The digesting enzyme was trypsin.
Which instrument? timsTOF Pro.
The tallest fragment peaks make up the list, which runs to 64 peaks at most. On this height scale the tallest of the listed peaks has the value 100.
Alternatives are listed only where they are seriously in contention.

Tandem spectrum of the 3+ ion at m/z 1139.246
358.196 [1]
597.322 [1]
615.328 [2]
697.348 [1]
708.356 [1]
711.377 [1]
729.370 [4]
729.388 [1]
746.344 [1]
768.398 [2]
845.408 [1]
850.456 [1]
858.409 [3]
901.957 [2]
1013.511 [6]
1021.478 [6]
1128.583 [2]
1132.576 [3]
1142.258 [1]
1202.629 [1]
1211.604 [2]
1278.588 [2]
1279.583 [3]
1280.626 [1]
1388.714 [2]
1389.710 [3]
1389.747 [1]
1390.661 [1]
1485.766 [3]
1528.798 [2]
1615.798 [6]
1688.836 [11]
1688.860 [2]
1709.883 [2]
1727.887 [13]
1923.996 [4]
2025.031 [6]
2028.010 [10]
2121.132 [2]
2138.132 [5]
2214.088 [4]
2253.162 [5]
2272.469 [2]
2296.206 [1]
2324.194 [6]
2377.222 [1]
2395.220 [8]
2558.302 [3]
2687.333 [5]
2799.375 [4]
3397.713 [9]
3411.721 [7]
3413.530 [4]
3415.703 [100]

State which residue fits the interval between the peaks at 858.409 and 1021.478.
The separation is 163.069, consistent with tyrosine (Y) at residue mass 163.063.

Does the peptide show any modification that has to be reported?
Modifications to report: none.

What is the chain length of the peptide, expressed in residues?
The peptide has 31 residues.

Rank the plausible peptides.
GKPSGPMLVATYWPELPVTIDAAYENPLEEK
Estimated confidence: firm, 99%

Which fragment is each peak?
597.32 -> y5-H2O | 615.33 -> y5 | 711.38 -> y6-H2O | 729.37 -> y6 | 768.40 -> b8 | 850.46 -> b9-NH3 | 858.41 -> y7 | 1021.48 -> y8 | 1202.63 -> b12 | 1278.59 -> y11 | 1279.58 -> y11+i | 1388.71 -> b13 | 1389.71 -> b13+i | 1485.77 -> b14 | 1615.80 -> y29(2+) | 1688.84 -> y15 | 1709.88 -> b16-H2O | 1727.89 -> b16 | 1924.00 -> b18 | 2025.03 -> b19 | 2028.01 -> y18 | 2121.13 -> b20-NH3 | 2138.13 -> b20 | 2214.09 -> y19 | 2253.16 -> b21 | 2296.21 -> a22 | 2324.19 -> b22 | 2377.22 -> b23-H2O | 2395.22 -> b23 | 2558.30 -> b24 | 2687.33 -> b25 | 3415.70 -> parent

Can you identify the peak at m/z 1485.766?
m/z 1485.766 represents b14, namely the first 14 residues (GKPSGPMLVATYWP), charge 1+.

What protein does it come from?
72 kDa type IV collagenase (A0A8C7UL63, Oncorhynchus mykiss), residues 506 to 536; number of other genes with the same peptide: 23.